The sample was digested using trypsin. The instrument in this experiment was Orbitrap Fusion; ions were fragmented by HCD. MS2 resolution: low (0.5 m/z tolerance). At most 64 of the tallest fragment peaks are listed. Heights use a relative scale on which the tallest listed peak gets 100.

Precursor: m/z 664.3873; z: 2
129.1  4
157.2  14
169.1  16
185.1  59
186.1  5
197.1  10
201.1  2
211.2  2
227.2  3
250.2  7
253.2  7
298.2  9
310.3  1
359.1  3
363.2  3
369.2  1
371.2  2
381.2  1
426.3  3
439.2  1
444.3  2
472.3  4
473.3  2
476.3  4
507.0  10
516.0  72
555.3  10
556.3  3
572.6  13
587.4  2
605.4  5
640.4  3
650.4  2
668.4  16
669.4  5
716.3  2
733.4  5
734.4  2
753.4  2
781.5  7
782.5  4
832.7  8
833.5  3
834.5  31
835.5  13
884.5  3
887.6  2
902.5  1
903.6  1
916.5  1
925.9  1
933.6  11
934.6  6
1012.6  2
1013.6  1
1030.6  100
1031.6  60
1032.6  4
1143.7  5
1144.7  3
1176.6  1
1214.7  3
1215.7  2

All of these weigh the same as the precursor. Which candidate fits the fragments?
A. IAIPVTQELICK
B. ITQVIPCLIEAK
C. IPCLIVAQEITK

Result: A, IAIPVTQELICK.

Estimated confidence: secure
Peak assignments: 1030.6 -> y9, 516.0 -> y9^2, 1031.6 -> y9 13C, 185.1 -> b2, 834.5 -> y7, 157.2 -> a2, 572.6 -> y10^2, 933.6 -> y8, 507.0 -> y9-H2O^2, 298.2 -> b3, 250.2 -> y2, 934.6 -> y8 13C, 1143.7 -> y10, 605.4 -> y5, 733.4 -> y6, 129.1 -> y1-H2O, 1144.7 -> y10 13C, 1214.7 -> y11, 363.2 -> y3, 1215.7 -> y11 13C, 1012.6 -> y9-H2O, 734.4 -> y6 13C